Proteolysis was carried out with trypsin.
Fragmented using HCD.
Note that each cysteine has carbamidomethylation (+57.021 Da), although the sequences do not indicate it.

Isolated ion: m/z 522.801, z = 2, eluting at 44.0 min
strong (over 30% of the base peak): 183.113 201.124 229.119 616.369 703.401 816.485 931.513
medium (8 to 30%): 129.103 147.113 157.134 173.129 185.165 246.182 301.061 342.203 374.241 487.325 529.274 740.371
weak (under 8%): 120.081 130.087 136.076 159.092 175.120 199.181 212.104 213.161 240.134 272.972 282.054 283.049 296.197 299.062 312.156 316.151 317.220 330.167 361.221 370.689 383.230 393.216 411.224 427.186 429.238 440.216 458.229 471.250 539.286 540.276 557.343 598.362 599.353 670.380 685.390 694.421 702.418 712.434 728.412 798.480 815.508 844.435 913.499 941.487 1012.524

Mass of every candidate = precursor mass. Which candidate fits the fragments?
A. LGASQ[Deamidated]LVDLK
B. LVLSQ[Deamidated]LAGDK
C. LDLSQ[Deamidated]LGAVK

The answer is C, LDLSQ[Deamidated]LGAVK. b and y ions that find a matching peak: 4 for A, 3 for B and 12 for C.

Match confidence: 0.99
Annotation: y1-18 at 129.10 | y1-17 at 130.09 | y1 at 147.11 | a2 at 201.12 | b2 at 229.12 | y2 at 246.18 | LSQ[Deamidated]-18 internal at 312.16 | DLS internal at 316.15 | y3 at 317.22 | LSQ[Deamidated] internal at 330.17 | b3 at 342.20 | y4 at 374.24 | b4-18 at 411.22 | b4 at 429.24 | y5 at 487.33 | y6 at 616.37 | y7-18 at 685.39 | y7 at 703.40 | y8-18 at 798.48 | y8 at 816.49 | y9-18 at 913.50 | y9 at 931.51